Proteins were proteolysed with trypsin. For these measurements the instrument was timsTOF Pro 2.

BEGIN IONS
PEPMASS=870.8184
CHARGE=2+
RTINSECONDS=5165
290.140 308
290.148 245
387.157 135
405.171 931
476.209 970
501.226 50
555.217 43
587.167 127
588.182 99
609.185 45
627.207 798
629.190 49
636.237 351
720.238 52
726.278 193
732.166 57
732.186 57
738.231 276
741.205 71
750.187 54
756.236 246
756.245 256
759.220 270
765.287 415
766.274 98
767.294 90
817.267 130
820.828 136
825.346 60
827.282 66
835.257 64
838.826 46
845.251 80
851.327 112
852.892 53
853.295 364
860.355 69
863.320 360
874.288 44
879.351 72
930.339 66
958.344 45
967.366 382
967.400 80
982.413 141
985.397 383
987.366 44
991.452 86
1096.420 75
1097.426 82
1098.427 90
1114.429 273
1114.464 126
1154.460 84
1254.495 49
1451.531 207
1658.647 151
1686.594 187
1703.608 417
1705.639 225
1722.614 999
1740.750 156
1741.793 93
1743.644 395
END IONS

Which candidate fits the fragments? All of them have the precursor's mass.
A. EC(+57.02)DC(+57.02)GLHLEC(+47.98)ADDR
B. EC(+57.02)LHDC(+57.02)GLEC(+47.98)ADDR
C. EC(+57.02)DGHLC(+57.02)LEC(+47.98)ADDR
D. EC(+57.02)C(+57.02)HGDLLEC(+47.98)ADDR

D

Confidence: high, 90%
Fragment ions: 290.15: y2; 387.16: y3-18; 405.17: y3; 476.21: y4; 587.17: b4; 609.19: y5-18; 627.21: y5; 726.28: y12^2+; 738.23: y6-18; 741.21: b6-18; 756.25: y6; 759.22: b6; 851.33: y7-18; 967.37: b8-18; 982.41: y8; 985.40: b8; 1096.42: b9-18; 1097.43: y9; 1098.43: y9 M+1; 1114.43: b9; 1154.46: y10; 1451.53: y12